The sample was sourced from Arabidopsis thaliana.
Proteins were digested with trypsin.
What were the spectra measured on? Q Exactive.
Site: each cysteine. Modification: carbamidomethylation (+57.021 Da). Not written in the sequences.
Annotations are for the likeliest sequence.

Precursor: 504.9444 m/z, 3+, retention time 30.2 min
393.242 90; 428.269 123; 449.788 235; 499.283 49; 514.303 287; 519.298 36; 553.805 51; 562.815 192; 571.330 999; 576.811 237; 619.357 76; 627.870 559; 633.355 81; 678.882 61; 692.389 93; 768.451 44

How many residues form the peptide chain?
12 residues in total.

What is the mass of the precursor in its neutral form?
It comes to 1511.811 Da, via (m/z − 1.00728) × 3.

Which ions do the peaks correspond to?
393.242 → y6 2+
449.788 → y7 2+ +L
514.303 → y8 2+ +E
571.330 → y9 2+ +N
627.870 → y10 2+ +I
692.389 → y11 2+ +E
768.451 → y6-NH3
562.815 → y9-NH3 2+
619.357 → y10-NH3 2+

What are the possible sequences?
1. EEINELNRVIQR: near certain

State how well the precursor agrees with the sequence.
A theoretical m/z of 504.9425 puts the error at +3.8 ppm.

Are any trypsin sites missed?
1, namely after R8.

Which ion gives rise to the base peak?
Assignment for m/z 571.330: y9 2+, i.e. the last 9 residues (NELNRVIQR), charge 2+.

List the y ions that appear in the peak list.
y6, y7, y8, y9, y10 and y11.